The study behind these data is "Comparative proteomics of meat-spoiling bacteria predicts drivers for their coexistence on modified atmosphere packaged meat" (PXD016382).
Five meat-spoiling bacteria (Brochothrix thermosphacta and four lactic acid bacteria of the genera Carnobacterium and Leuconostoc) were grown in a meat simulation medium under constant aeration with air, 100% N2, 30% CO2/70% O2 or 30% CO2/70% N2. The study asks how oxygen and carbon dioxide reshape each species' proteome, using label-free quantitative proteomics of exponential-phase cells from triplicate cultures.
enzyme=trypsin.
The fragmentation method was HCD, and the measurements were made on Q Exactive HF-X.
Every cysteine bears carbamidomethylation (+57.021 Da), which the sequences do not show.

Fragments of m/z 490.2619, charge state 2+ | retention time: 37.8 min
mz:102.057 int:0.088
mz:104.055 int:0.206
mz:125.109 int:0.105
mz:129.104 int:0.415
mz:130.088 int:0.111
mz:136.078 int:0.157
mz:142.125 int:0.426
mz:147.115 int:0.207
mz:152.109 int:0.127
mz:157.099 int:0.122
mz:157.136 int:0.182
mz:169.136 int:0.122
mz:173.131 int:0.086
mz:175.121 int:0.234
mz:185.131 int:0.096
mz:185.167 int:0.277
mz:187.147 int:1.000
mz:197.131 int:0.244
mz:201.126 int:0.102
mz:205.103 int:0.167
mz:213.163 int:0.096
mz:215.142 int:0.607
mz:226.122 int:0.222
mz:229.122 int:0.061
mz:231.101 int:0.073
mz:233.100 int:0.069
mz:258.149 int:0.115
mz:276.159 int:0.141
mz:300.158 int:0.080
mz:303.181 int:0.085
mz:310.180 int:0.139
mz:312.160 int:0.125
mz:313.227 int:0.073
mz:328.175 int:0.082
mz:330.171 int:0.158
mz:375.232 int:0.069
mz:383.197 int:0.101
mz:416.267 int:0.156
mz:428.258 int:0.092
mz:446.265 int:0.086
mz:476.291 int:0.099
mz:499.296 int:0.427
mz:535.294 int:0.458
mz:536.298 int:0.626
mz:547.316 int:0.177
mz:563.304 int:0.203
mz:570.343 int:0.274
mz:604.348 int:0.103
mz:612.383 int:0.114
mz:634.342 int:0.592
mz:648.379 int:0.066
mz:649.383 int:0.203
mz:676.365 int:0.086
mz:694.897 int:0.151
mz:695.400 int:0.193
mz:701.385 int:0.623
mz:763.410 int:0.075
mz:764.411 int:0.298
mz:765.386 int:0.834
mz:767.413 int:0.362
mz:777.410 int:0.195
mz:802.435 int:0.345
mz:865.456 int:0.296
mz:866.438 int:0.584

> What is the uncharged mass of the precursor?
978.509 Da, which is the difference m/z − 1.00728 multiplied by 2.

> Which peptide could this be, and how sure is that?
ITMAM(ox)IQR [0.99]

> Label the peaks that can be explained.
imm. M	104.055
y1	175.121
a2	187.147
b2-H2O	197.131
b2	215.142
y2	303.181
b3-H2O	328.175
y6^2+	383.197
y3	416.267
y4	563.304
y5-CH4SO	570.343
y5	634.342
y6-CH4SO	701.385
y6	765.386
y7-CH4SO	802.435
y7	866.438
Likely co-fragmented peptide: LTDIPQYK (2+, m/z 489.28): y1 147.115, y2 310.180, b3 330.171, y4 535.294, y5 648.379, y6 763.410